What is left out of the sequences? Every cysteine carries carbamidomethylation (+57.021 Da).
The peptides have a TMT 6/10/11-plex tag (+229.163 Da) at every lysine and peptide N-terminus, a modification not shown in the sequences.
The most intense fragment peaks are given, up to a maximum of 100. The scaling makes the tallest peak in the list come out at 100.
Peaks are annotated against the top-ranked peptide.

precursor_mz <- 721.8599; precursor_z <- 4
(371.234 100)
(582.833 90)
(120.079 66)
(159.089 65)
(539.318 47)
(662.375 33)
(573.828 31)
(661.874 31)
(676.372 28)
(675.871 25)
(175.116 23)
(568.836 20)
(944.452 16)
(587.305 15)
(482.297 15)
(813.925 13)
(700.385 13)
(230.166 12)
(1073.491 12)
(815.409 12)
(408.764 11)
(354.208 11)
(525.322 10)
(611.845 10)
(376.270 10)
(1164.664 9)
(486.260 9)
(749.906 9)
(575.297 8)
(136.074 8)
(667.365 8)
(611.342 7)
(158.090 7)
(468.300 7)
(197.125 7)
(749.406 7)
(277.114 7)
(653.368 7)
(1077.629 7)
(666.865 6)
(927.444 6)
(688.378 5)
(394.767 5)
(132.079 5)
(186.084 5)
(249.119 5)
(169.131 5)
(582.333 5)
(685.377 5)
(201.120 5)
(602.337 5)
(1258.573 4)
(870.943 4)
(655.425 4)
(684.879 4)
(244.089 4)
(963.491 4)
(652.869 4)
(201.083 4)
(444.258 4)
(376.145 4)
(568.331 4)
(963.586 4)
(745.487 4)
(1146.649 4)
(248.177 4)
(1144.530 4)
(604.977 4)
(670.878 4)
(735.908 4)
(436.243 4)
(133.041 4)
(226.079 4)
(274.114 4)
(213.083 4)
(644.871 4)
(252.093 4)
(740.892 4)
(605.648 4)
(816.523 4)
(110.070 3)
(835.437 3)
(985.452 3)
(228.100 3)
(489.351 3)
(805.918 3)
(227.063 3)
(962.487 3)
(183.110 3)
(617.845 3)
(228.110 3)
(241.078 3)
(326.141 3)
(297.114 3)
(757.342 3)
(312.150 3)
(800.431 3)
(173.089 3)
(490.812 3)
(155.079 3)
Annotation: y1 (175.12), y3 (371.23), y4 (486.26), y5 (587.31), y6 (700.39), y7 (815.41), y8 (944.45), y9 (1073.49), y10 (1144.53), y11 (1258.57), b3 (745.49), b4 (816.52), b4++ (408.76), b5 (963.59), b5++ (482.30), b6 (1077.63), b6++ (539.32), b7 (1164.66), b7++ (582.83), b8++ (675.87), b9++ (749.41), b10++ (813.93), b11++ (870.94), y1-NH3 (158.09), y3-NH3 (354.21), b7-H2O (1146.65), b7-H2O++ (573.83), b8-H2O++ (666.87), b9-NH3++ (740.89), internal PV-CO (169.13), internal AE-CO (173.09), internal NA (186.08), internal PV (197.13), internal AE (201.08), internal DP (213.08), internal EN-H2O (226.08), internal EN (244.09), internal FE-CO (249.12), internal SW (274.11), internal FE (277.11), internal DPV (312.15), Imm-F (120.08), Imm-W (159.09), cleaved tag (230.17), b8-H2O++ isotope (667.37), b8++ isotope (676.37), b9++ isotope (749.91)
Putative peptide: KASAFNSWFENAEEDLTDPVR, probability 99%
Calculated monoisotopic mass: 2883.4445 Da; Precursor error: -11.8 ppm; Cleavages seen: 17 of 20; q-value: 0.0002; From protein: Spectrin alpha chain, non-erythrocytic 1 (Sptan1, P16546); Residues: 2099-2119; Neutral mass: 2883.410 Da

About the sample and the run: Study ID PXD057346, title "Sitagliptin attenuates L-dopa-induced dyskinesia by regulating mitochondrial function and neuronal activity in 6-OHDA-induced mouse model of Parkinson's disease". Organism(s): Mus musculus. The sample: run type: fraction series; material: striatum; mixed conditions: vehicle + L-dopa and sitagliptin + L-dopa; fraction: fraction 03. Digest: trypsin. How were the spectra acquired? On Orbitrap Exploris 240, using HCD.